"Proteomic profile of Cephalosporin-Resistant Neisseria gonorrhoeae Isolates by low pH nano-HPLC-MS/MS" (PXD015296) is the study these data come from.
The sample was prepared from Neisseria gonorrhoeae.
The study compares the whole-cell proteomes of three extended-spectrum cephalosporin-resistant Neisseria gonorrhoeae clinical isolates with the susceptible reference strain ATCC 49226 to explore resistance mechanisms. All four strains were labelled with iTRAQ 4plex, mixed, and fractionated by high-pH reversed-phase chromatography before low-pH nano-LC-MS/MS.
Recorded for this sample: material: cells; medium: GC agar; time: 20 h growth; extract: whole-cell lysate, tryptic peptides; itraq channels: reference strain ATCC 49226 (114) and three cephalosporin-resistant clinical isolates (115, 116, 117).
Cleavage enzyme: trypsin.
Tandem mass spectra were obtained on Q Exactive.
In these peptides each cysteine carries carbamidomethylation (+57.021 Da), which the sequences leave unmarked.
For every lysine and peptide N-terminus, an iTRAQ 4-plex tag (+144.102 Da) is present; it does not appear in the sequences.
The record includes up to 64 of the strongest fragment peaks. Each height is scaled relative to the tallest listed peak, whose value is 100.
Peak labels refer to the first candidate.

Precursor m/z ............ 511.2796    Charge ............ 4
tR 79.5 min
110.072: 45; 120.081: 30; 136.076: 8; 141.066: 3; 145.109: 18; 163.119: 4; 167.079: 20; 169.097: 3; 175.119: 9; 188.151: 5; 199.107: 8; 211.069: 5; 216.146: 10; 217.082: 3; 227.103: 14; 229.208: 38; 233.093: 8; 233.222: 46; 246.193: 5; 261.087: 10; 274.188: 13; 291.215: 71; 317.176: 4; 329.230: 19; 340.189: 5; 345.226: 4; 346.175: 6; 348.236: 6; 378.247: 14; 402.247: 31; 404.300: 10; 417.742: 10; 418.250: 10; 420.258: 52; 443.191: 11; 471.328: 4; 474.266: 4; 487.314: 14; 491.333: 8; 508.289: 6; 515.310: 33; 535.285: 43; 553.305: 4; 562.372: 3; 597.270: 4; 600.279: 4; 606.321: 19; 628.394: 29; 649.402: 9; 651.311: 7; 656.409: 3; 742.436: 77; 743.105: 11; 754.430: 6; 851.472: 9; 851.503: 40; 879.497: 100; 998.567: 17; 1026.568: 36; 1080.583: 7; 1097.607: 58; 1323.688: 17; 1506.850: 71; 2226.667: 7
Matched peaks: 879.497 (b6), 742.436 (b5), 291.215 (y1), 1097.607 (b8), 420.258 (y2), 110.072 (imm. H), 535.285 (y3), 851.503 (a6), 1026.568 (b7), 515.310 (b3), 402.247 (y2-H2O), 120.081 (imm. F), 628.394 (b4), 606.321 (y4), 329.230 (b2), 145.109 (tag ion), 1323.688 (b10), 998.567 (a7), 227.103 (internal-PE), 487.314 (a3), 274.188 (y1-NH3), 216.146 (b1), 199.107 (internal-PE-CO), 1080.583 (b8-NH3), 340.189 (internal-PEL), 188.151 (a1), 169.097 (internal-AP)
Peptide candidates:
* ALWINHFAPELADEK | 99%
Modified residues: only the fixed ones
Chemical formula: C90[13C]6H144N22[15N]2O25
Monoisotopic mass: 2041.0876 Da
Intensity explained: 67%
Bond coverage: 13 of 14
Precursor neutral mass: 2041.089 Da